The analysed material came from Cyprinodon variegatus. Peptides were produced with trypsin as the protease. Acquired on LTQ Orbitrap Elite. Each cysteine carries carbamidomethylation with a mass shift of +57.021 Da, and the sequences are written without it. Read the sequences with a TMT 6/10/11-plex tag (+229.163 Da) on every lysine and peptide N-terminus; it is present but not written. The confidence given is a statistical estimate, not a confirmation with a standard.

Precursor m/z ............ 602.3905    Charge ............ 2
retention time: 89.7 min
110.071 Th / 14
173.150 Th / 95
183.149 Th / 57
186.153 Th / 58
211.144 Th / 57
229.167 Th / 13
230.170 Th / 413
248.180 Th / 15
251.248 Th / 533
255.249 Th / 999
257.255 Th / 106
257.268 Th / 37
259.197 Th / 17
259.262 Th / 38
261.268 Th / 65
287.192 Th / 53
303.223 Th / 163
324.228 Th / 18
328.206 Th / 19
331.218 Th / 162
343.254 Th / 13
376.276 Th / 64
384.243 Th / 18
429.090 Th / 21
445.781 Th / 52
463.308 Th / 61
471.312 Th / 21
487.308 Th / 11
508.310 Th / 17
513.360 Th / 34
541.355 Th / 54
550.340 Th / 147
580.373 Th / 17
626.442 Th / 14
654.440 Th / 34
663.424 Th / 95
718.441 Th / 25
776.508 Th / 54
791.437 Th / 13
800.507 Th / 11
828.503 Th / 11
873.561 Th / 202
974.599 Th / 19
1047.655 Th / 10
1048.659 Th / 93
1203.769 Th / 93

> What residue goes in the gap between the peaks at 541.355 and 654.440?
Taking the difference yields 113.085, in agreement with leucine or isoleucine (L/I), residue mass 113.084.

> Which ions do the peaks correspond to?
376.28 (y1+ +K) | 463.31 (y2+ +S) | 550.34 (y3+ +S) | 663.42 (y4+ +L) | 776.51 (y5+ +L) | 873.56 (y6+ +P) | 331.22 (b1+ +T) | 541.36 (b3+ +PL) | 654.44 (b4+ +L) | 828.50 (b6+ +SS) | 303.22 (a1+) | 513.36 (a3+) | 626.44 (a4+) | 800.51 (a6+) | 1203.77 (parent+) | 324.23 (internal PLL) | 230.17 (intact tag)

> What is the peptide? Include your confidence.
{"TPLLSSK": "99%"}

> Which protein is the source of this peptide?
Somatostatin 1, tandem duplicate 1 (A0A3Q2DKV8), residues 43 to 49.

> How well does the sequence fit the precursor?
By calculation the m/z is 602.3893, which means an error of +2.0 ppm.

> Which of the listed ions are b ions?
b1, b3, b4 and b6.

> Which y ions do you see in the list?
y1, y2, y3, y4, y5 and y6.